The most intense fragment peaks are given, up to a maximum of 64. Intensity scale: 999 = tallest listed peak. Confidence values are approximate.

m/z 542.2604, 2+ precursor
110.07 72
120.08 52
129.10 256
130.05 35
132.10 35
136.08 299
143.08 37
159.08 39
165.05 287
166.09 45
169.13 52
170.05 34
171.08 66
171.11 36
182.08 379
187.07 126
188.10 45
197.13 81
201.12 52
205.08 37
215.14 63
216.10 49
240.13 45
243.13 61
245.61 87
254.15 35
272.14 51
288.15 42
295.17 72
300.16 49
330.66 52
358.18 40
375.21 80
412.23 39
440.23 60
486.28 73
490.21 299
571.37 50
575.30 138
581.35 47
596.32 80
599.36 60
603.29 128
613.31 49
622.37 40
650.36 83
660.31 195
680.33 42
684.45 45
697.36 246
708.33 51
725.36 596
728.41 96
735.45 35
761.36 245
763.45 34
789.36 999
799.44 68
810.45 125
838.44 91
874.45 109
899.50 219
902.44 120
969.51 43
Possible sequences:
1) RDAM[Oxidation]IGEIY: confident, 99%
Calculated mass: 1082.5066 Da
Precursor mass error: -0.4 ppm
Matched intensity: 55%
Backbone bonds with an ion: 6 of 8
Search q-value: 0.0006
Observed mass: 1082.506 Da
Assigned peaks: 182.08 y1, 295.17 y2, 272.14 b2, 490.21 b4, 245.61 b4^2, 603.29 b5, 660.31 b6, 330.66 b6^2, 789.36 b7, 902.44 b8, 596.32 b6-CH4SO, 725.36 b7-CH4SO, 838.44 b8-CH4SO, 575.30 a5, 761.36 a7, 874.45 a8, 300.16 int IGE, 136.08 Y immonium

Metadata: Material from Caenorhabditis elegans was analysed. Recorded for this sample: strain: syp-4::ha(ie29); gfp::cosa-1(meIs8); genotype: HA-tagged SYP-4, GFP-tagged COSA-1; material: meiotic nuclei from germline; time: young adult (48 hours after L1); medium: peptone-enriched nematode growth medium with E. coli OP50; treatment: bait: anti-HA antibody (SYP-4::HA); extract: anti-HA immunoprecipitation, in-gel digestion. The digest was prepared with chymotrypsin.